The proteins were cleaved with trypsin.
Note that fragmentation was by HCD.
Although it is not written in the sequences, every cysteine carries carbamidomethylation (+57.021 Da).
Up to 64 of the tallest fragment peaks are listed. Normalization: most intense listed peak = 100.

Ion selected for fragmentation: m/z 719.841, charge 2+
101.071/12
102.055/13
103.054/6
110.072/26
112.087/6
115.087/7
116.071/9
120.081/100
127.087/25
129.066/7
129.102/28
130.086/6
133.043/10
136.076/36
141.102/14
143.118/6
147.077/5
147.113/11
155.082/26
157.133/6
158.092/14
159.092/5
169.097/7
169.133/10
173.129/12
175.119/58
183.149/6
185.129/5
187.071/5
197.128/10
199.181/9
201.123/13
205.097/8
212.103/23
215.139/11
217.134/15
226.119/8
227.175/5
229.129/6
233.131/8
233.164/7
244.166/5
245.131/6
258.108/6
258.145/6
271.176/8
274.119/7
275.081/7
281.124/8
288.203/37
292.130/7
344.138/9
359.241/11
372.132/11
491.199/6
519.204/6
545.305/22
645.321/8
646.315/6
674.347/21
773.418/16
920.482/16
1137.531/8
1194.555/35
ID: FPGGCFVEGEALR (confidence 0.99)
Chemical formula: C64H95N17O19S
Calculated mass: 1437.6711 Da
Bonds covered: 10 of 12
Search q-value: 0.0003
Observed mass: 1437.667 Da
Residues the ladder does not order: G4-C5, G9-E10
Identified fragments: {"120.08": "imm F", "175.12": "y1", "288.20": "y2", "1194.56": "y11", "155.08": "internal PG", "127.09": "internal PG-28", "212.10": "internal PGG", "545.31": "y5", "674.35": "y6", "920.48": "y8", "773.42": "y7", "217.13": "a2", "158.09": "y1-17", "102.06": "imm E", "372.13": "internal PGGC", "359.24": "y3", "133.04": "imm C(cam)", "1137.53": "y10", "271.18": "y2-17", "275.08": "internal GGC", "258.11": "internal GEA", "112.09": "imm R-17", "646.32": "y12^2", "245.13": "b2", "157.13": "internal AL-28", "519.20": "b5", "187.07": "internal EG", "185.13": "internal AL"}